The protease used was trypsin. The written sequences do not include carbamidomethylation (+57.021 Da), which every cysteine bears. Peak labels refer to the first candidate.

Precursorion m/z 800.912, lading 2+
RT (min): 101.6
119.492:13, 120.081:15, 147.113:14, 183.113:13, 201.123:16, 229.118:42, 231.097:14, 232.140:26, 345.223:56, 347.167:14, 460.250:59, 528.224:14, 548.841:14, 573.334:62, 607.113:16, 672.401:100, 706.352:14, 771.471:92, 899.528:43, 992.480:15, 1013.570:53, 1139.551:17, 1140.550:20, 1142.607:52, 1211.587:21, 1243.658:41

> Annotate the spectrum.
* 201.123 = a2
* 229.118 = b2
* 231.097 = internal ET
* 232.140 = y2
* 345.223 = y3
* 460.250 = y4
* 573.334 = y5
* 672.401 = y6
* 771.471 = y7
* 899.528 = y8
* 1013.570 = y9
* 1142.607 = y10
* 1243.658 = y11

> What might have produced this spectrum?
IDETENQVVIDIGR, probability 0.99